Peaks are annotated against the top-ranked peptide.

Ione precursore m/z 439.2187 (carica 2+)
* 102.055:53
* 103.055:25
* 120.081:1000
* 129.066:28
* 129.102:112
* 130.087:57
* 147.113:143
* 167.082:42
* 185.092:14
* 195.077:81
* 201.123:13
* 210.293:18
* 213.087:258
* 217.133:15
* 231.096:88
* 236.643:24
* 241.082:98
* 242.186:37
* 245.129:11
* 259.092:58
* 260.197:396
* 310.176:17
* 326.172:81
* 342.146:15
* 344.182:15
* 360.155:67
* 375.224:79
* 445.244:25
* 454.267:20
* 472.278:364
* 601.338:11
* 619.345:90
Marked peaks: 147.113 y1 +K, 260.197 y2 +L, 375.224 y3 +D, 472.278 y4 +P, 236.643 y4^2+, 619.345 y5 +F, 310.176 y5^2+, 259.092 b2 +EE, 129.102 y1-H2O, 130.087 y1-NH3, 242.186 y2-H2O, 454.267 y4-H2O, 601.338 y5-H2O, 241.082 b2-H2O, 102.055 a1, 231.096 a2, 185.092 internal PD-CO, 213.087 internal PD, 217.133 internal FP-CO, 245.129 internal FP, 326.172 internal PDL, 360.155 internal FPD, 120.081 imm(F)
Possible peptides:
#1 EEFPDLK, 99%
Elemental formula: C40H60N8O14; Theoretical neutral mass: 876.4229 Da; Matched intensity: 92%; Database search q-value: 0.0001; Source protein: Uncharacterized protein YdcI (ydcI, O31489); Residues: 426-432; Precursor neutral mass: 876.423 Da

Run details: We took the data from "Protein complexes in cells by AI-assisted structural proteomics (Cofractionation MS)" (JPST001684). The biological source of the sample is Bacillus subtilis subsp. subtilis str. 168. Proteins were cut into peptides with trypsin. What were the spectra measured on? Q Exactive.